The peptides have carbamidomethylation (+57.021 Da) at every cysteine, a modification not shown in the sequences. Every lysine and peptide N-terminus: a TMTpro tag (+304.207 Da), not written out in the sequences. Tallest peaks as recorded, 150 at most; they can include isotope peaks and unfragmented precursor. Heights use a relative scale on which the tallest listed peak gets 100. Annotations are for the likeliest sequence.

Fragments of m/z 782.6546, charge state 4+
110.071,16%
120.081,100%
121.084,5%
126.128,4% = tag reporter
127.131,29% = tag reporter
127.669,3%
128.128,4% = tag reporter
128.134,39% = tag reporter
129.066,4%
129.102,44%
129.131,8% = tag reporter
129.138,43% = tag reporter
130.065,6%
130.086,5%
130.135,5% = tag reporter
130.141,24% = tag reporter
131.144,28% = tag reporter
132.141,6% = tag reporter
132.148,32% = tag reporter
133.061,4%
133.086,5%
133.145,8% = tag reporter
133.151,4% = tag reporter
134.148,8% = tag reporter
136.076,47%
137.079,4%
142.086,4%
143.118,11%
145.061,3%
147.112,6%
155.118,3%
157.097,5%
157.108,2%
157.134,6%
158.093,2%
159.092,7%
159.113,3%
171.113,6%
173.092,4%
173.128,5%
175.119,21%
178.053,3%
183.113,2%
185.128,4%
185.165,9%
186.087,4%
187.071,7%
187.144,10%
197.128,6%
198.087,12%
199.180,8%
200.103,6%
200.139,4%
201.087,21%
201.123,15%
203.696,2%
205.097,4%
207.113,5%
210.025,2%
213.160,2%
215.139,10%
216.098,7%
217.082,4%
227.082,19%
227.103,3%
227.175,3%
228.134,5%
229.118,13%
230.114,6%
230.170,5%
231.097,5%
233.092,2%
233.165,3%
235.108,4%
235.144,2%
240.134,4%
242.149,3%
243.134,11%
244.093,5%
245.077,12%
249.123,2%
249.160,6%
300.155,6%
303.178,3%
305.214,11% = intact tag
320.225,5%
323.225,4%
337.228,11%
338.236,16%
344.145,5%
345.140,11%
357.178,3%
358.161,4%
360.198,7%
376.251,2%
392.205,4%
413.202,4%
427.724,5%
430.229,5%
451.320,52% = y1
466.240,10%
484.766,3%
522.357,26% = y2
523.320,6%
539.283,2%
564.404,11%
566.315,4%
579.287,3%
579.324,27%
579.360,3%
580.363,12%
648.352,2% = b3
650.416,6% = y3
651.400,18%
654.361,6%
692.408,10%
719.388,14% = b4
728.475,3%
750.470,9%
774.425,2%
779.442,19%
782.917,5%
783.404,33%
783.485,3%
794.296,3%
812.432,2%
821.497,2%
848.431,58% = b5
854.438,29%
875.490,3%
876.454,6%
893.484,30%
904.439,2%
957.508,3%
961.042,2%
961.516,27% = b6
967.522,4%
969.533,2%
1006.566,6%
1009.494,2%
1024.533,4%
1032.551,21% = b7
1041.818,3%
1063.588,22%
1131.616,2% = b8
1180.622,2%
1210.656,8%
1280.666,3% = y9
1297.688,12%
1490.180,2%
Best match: DDLAELAVDELVEMTGVDEEQAK (prob. 90%)
Modified residues: only the fixed ones
Chemical formula: C121[13C]14H221N27[15N]4O50S
Error: +3.8 ppm
Matched intensity: 31%
Bond coverage: 10 of 22
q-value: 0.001
Neutral mass: 3126.589 Da

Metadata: Digestion enzyme: trypsin. MS/MS acquired on Orbitrap Exploris 480. Where isotope peaks gave a fragment's charge, it was converted to its singly charged m/z.